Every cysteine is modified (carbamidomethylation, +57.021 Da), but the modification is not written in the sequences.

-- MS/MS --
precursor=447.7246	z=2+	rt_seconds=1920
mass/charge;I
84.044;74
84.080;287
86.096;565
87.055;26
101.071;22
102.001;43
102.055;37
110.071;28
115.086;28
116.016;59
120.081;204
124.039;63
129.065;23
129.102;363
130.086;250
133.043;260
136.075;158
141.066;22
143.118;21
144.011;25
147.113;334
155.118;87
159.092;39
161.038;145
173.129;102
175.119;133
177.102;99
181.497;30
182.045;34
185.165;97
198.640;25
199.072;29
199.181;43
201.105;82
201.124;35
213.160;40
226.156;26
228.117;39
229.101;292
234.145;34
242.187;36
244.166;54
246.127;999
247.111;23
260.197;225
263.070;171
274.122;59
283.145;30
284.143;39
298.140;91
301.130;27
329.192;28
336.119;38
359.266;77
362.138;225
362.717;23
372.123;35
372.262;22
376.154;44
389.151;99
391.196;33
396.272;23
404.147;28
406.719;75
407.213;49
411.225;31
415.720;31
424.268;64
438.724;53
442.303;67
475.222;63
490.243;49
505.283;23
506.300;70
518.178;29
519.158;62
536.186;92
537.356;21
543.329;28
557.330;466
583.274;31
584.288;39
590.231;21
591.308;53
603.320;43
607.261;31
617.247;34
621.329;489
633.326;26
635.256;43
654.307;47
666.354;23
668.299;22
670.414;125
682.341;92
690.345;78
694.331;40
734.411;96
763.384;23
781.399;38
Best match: CIDM(+15.99)VLK
Match probability: 0.99
Modifications: oxidation on M4 | Monoisotopic mass: 893.4351 Da | Error: -0.5 ppm | Backbone bonds with an ion: 6 of 6 | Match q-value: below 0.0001 | Protein match: Protein root UVB sensitive 2 (KIW84_032055, A0A9D5B1Q2) | Residues: 337-343 | Organism: Pisum sativum
Assigned peaks:
imm K-NH3	84.080
imm L/I	86.096
y1-H2O	129.102
y1-NH3	130.086
a1	133.043
y1	147.113
int(VL-CO)	185.165
int(VL)	213.160
y2-H2O	242.187
a2	246.127
int(M(+15.99)V)	247.111
y2	260.197
int(DM(+15.99))	263.070
b2	274.122
y3	359.266
int(DM(+15.99)V)	362.138
int(IDM(+15.99))	376.154
b3	389.151
precursor-H2O 2+	438.724
y4-CH4SO	442.303
int(IDM(+15.99)V)	475.222
y4	506.300
b4-H2O	518.178
b4	536.186
y5-CH4SO	557.330
y5-H2O	603.320
a5	607.261
b5-H2O	617.247
y5	621.329
b5	635.256
y6-CH4SO	670.414
y6	734.411

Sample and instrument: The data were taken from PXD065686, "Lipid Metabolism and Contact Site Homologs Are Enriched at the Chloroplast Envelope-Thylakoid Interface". Taxon: Lathyrus oleraceus. Recorded for this sample: material: chloroplast membrane fraction; extract: sucrose gradient membrane fraction, in-gel tryptic digest. The digest was prepared with trypsin. Instrument for these spectra: Orbitrap Eclipse.